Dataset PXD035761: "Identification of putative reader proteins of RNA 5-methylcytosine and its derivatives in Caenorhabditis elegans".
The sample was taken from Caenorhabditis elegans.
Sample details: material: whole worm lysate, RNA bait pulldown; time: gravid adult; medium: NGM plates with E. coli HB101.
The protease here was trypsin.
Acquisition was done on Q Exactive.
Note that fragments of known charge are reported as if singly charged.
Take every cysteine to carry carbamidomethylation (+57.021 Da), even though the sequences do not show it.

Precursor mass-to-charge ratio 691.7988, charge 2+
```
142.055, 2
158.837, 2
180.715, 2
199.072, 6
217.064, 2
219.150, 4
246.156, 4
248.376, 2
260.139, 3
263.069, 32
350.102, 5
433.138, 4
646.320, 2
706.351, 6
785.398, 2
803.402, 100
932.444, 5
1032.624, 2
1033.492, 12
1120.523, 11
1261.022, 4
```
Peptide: M[+15.9949]DSTEPPFSEAR
Confidence in the match: 99%
Could also be: none
Mods: oxidation on M1
Elemental formula: C57H87N15O23S
Error: +0.8 ppm
Matched intensity: 88%
Backbone bonds with an ion: 6 of 11
Protein's organism: Caenorhabditis elegans
Measured neutral mass: 1381.583 Da
Ions assigned:
| m/z | ion |
|---|---|
| 199.072 | b2-CH4SO |
| 246.156 | y2 |
| 263.069 | b2 |
| 350.102 | b3 |
| 433.138 | b4-H2O |
| 706.351 | y6 |
| 785.398 | y7-H2O |
| 803.402 | y7 |
| 932.444 | y8 |
| 1033.492 | y9 |
| 1120.523 | y10 |